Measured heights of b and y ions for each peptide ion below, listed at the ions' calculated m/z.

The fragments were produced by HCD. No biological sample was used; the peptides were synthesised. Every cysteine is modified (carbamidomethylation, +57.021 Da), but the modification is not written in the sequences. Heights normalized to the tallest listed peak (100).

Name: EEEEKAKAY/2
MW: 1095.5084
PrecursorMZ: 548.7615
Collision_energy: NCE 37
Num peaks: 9
182.08 100 y1
253.12 34 y2
259.09 39 b2
381.21 26 y3
452.25 23 y4
458.22 19 b8++
580.35 25 y5
709.39 13 y6
838.43 16 y7

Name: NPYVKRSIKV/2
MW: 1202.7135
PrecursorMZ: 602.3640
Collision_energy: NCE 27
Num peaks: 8
246.18 25 y2
496.82 30 y8++
543.82 100 b9++
545.34 68 y9++
730.49 23 y6
829.56 31 y7
958.55 22 b8
992.63 26 y8

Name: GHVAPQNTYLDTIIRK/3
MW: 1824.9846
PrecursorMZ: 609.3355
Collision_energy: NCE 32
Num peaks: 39
147.11 13 y1
195.09 100 b2
231.63 3 b5++
265.19 1 y4++
294.16 57 b3
295.66 9 b6++
303.21 9 y2
315.72 7 y5++
352.68 15 b7++
365.19 54 b4
373.23 7 y6++
403.20 33 b8++
416.30 20 y3
429.77 12 y7++
484.73 2 b9++
511.31 6 y8++
529.38 14 y4
541.27 2 b10++
561.83 3 y9++
590.30 33 b6
618.85 2 y10++
630.43 51 y5
649.31 1 b12++
682.88 3 y11++
704.35 19 b7
731.41 58 y12++
745.46 84 y6
766.93 26 y13++
805.40 25 b8
816.46 8 y14++
858.54 79 y7
968.46 11 b9
1021.60 35 y8
1081.54 1 b10
1122.65 12 y9
1196.57 1 b11
1236.69 15 y10
1364.75 3 y11
1461.81 1 y12

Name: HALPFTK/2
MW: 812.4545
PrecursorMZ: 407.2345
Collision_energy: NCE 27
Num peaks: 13
147.11 60 y1
209.10 100 b2
210.12 5 b4++
248.16 54 y2
322.19 84 b3
334.18 4 b6++
395.23 7 y3
419.24 17 b4
492.28 62 y4
566.31 54 b5
605.37 43 y5
667.36 12 b6
676.40 60 y6

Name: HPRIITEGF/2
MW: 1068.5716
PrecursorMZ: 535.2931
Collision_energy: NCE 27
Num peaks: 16
166.09 53 y1
223.11 34 y2
235.12 8 b2
309.20 4 b5++
352.15 4 y3
359.72 11 b6++
424.24 43 b7++
452.75 45 b8++
466.76 11 y8++
504.30 3 b4
617.39 23 b5
718.44 9 b6
835.47 7 y7
847.48 31 b7
904.50 23 b8
932.52 100 y8

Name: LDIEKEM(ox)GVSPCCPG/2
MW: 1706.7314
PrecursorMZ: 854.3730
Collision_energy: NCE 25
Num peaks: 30
173.09 75 y2
229.12 3 b2
333.12 39 y3
342.20 4 b3
471.24 7 b4
493.15 4 y4
590.21 94 y5
599.34 3 b5
608.30 2 b11++
619.25 1 y11++
677.24 100 y6
683.78 2 y12++
688.32 4 b12++
728.38 8 b6
740.32 7 y13++
768.33 21 b13++
776.31 2 y7
816.86 1 b14++
833.33 10 y8
875.42 16 b7
932.44 4 b8
980.36 4 y9
1031.51 88 b9
1109.41 3 y10
1118.54 66 b10
1215.59 1 b11
1237.50 7 y11
1366.54 3 y12
1375.62 15 b12
1535.65 23 b13

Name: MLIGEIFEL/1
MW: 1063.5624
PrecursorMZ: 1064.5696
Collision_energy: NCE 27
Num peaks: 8
245.13 39 b2
358.22 18 b3
408.21 12 y3
415.24 13 b4
544.28 100 b5
657.36 30 b6
804.43 12 b7
933.48 22 b8

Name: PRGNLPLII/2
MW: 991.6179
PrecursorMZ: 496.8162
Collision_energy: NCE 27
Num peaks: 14
132.10 8 y1
245.19 16 y2
254.16 1 b2
269.66 1 b5++
318.18 48 b6++
374.73 21 b7++
425.23 1 b4
431.27 6 b8++
455.32 3 y4
538.31 15 b5
635.36 1 b6
682.45 1 y6
748.45 100 b7
861.53 16 b8

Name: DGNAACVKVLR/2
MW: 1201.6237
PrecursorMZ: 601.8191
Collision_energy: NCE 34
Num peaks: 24
173.06 19 b2
175.12 50 y1
287.10 84 b3
288.20 31 y2
307.72 1 y5++
358.14 40 b4
387.27 42 y3
387.74 25 y6++
423.25 33 y7++
429.17 12 b5
458.77 38 y8++
515.37 52 y4
515.79 19 y9++
544.31 34 y10++
589.20 5 b6
614.43 44 y5
688.27 2 b7
774.47 100 y6
816.37 1 b8
845.50 97 y7
915.44 4 b9
916.54 32 y8
1028.52 2 b10
1030.58 3 y9

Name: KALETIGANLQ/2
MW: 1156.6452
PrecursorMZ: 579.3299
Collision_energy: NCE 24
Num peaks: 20
147.08 100 y1
200.14 5 b2
260.16 37 y2
313.22 7 b3
374.20 11 y3
392.73 3 b8++
442.27 14 b4
445.24 3 y4
449.75 16 b9++
502.26 16 y5
506.30 25 b10++
543.31 9 b5
615.35 6 y6
656.40 36 b6
713.42 9 b7
716.39 7 y7
784.46 23 b8
845.44 2 y8
898.50 69 b9
1011.58 78 b10

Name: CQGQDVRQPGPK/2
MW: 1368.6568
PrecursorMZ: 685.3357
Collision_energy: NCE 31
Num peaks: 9
244.17 27 y2
289.10 27 b2
398.24 65 y4
541.29 22 y10++
781.47 23 y7
844.37 24 b7
972.43 36 b8
1081.57 100 y10
1126.51 22 b10

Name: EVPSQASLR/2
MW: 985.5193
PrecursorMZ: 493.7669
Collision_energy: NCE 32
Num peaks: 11
175.12 9 y1
229.12 8 b2
287.67 1 y5++
288.20 2 y2
331.19 1 y6++
375.24 9 y3
379.71 100 y7++
446.27 21 y4
574.33 25 y5
661.36 46 y6
758.42 63 y7

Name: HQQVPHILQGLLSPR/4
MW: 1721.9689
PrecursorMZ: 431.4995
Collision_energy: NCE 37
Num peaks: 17
175.12 30 y1
266.12 10 b2
272.17 18 y2
295.66 3 b5++
359.20 39 y3
364.19 100 b6++
394.18 6 b3
420.73 25 b7++
472.29 58 y4
477.27 15 b8++
493.25 20 b4
541.30 4 b9++
569.81 8 b10++
590.30 11 b5
642.39 4 y6
727.36 19 b6
840.45 5 b7

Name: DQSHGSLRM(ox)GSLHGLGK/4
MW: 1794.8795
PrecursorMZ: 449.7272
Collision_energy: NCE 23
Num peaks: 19
147.11 4 y1
204.13 5 y2
244.09 25 b2
256.15 8 y5++
331.12 4 b3
374.24 23 y4
441.21 28 b8++
443.57 26 y13+++
468.18 2 b4
474.89 19 b13+++
489.26 31 y14+++
493.90 1 b14+++
511.30 2 y5
518.27 100 y15+++
531.59 2 b15+++
550.60 15 b16+++
586.76 5 b11++
643.30 21 b12++
664.86 11 y13++